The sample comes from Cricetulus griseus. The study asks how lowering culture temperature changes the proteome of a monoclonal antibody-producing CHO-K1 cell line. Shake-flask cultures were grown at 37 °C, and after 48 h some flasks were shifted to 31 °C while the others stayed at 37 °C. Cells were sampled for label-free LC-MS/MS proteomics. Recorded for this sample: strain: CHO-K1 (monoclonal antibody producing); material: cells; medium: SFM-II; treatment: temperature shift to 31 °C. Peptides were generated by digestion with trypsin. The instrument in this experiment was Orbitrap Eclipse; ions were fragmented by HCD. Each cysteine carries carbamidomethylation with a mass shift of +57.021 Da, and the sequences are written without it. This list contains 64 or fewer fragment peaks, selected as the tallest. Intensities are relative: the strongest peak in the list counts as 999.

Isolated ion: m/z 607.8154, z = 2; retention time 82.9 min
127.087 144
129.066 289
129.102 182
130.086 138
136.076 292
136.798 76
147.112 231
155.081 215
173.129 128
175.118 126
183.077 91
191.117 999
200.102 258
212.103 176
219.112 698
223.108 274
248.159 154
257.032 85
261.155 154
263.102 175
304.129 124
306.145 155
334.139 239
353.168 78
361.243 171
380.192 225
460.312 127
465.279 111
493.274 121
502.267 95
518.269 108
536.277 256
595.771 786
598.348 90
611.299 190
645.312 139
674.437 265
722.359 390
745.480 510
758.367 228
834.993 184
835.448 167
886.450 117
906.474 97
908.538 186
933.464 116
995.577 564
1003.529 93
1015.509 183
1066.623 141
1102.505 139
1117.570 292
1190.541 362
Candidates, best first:
#1 PGGPALWGNAFK [very strong, 99%]
Mods: none | Formula: C58H83N15O14 | Theoretical neutral mass: 1213.6244 Da | Precursor mass error: -6.7 ppm | Matched intensity: 25% | Backbone bonds with an ion: 8 of 11 | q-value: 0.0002 | Neutral mass: 1213.616 Da
Labelled peaks:
y_1 147.112
y_5 536.277
y_6 722.359
y_7 835.448
y_8 906.474
y_9 1003.529
y_9^2+ 502.267
y_11 1117.570
b_2 155.081
b_3 212.103
b_5 380.192
b_6 493.274
y_1-18 129.102
y_1-17 130.086
y_6-17^2+ 353.168
a_2 127.087
a_6 465.279